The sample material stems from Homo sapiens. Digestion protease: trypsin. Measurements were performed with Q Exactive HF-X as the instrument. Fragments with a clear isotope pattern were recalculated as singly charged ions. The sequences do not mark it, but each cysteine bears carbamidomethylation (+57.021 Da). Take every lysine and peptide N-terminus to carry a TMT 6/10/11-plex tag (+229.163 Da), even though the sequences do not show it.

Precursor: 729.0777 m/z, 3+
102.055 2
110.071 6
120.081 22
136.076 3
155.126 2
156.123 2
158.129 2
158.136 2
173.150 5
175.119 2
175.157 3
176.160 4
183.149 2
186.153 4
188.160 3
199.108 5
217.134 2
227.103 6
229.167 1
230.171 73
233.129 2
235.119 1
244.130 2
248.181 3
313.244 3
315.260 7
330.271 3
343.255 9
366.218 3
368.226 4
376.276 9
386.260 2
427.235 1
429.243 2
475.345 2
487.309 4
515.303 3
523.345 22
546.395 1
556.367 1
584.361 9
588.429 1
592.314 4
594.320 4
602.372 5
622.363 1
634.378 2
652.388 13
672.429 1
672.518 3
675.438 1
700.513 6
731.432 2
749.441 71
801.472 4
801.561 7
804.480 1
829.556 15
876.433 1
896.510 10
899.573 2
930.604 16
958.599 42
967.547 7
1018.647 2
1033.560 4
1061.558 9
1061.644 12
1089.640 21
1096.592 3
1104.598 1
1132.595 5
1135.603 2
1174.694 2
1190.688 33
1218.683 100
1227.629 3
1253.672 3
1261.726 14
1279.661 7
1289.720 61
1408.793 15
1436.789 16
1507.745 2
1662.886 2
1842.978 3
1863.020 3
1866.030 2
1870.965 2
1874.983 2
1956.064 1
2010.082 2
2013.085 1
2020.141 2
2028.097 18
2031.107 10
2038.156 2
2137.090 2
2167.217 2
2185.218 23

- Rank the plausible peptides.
  IKEEMEAFPEKF - 0.99

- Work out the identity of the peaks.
  523.35 is y2, 652.39 is y3, 749.44 is y4, 896.51 is y5, 967.55 is y6, 1096.59 is y7, 1227.63 is y8, 1842.98 is y11, 343.26 is b1, 700.51 is b2, 829.56 is b3, 958.60 is b4, 1089.64 is b5, 1218.68 is b6, 1289.72 is b7, 1436.79 is b8, 1662.89 is b10, 2020.14 is b11, 634.38 is y3-H2O, 731.43 is y4-H2O, 366.22 is y4-H2O++, 315.26 is a1, 672.52 is a2, 801.56 is a3, 930.60 is a4, 1061.64 is a5, 1190.69 is a6, 1261.73 is a7, 1408.79 is a8, 2185.22 is parent, 199.11 is int. PE-CO, 227.10 is int. PE, 487.31 is int. KE, 584.36 is int. PEK, 102.06 is E immonium, 120.08 is F immonium, 230.17 is tag ion

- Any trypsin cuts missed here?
  2 skipped, after K2 and K11.